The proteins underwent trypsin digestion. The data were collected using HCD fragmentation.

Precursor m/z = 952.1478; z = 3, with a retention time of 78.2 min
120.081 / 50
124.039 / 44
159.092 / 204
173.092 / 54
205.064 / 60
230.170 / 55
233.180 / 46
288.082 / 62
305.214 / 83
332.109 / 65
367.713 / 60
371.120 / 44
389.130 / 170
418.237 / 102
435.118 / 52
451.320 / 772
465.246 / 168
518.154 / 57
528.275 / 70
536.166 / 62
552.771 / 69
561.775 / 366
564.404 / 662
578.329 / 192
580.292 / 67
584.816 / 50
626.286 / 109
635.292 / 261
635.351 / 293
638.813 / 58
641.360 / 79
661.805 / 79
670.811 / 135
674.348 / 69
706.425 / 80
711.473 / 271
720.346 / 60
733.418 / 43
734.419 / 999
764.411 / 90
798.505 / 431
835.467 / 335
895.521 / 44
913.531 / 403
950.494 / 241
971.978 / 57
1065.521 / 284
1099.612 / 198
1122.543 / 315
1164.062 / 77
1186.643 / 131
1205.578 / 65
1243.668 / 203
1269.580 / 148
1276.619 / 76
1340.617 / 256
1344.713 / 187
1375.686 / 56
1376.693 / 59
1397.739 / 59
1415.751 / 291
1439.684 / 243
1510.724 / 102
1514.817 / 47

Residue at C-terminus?
K, lysine.

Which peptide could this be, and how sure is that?
(tmtpro)-C(cam)LGVTDDGM(ox)AVATGSWDSFLK(tmtpro)
How sure: 0.99
Other candidates: none

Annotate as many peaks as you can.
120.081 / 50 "imm. F"
124.039 / 44 "unassigned"
159.092 / 204 "imm. W"
173.092 / 54 "internal AT"
205.064 / 60 "internal GM(ox)"
230.170 / 55 "unassigned"
233.180 / 46 "unassigned"
288.082 / 62 "internal DDG"
305.214 / 83 "whole tag"
332.109 / 65 "internal TDD"
367.713 / 60 "unassigned"
371.120 / 44 "unassigned"
389.130 / 170 "internal TDDG"
418.237 / 102 "unassigned"
435.118 / 52 "internal DDGM(ox)"
451.320 / 772 "y1"
465.246 / 168 "b1"
518.154 / 57 "unassigned"
528.275 / 70 "unassigned"
536.166 / 62 "unassigned"
552.771 / 69 "unassigned"
561.775 / 366 "unassigned"
564.404 / 662 "y2"
578.329 / 192 "b2"
580.292 / 67 "unassigned"
584.816 / 50 "y7-18^2"
626.286 / 109 "unassigned"
635.292 / 261 "unassigned"
635.351 / 293 "b3"
638.813 / 58 "unassigned"
641.360 / 79 "unassigned"
661.805 / 79 "unassigned"
670.811 / 135 "unassigned"
674.348 / 69 "unassigned"
706.425 / 80 "a4"
711.473 / 271 "y3"
720.346 / 60 "unassigned"
733.418 / 43 "unassigned"
734.419 / 999 "b4"
764.411 / 90 "unassigned"
798.505 / 431 "y4"
835.467 / 335 "b5"
895.521 / 44 "y5-18"
913.531 / 403 "y5"
950.494 / 241 "b6"
971.978 / 57 "unassigned"
1065.521 / 284 "b7"
1099.612 / 198 "y6"
1122.543 / 315 "b8"
1164.062 / 77 "unassigned"
1186.643 / 131 "y7"
1205.578 / 65 "b9-64"
1243.668 / 203 "y8"
1269.580 / 148 "b9"
1276.619 / 76 "b10-64"
1340.617 / 256 "b10"
1344.713 / 187 "y9"
1375.686 / 56 "b11-64"
1376.693 / 59 "b11-64 iso1"
1397.739 / 59 "y10-18"
1415.751 / 291 "y10"
1439.684 / 243 "b11"
1510.724 / 102 "b12"
1514.817 / 47 "y11"

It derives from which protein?
Guanine nucleotide-binding protein G(I)/G(S)/G(T) subunit beta-2 (Gnb2, P62880), residues 317 to 337 (other genes whose proteins hold it: 1).

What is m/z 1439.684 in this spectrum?
The ion b11 gives the peak at m/z 1439.684; it corresponds to the first 11 residues (CLGVTDDGMAV), charge 1+.

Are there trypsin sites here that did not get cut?
It has none.

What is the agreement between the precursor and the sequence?
A theoretical m/z of 952.1464 puts the error at +1.5 ppm.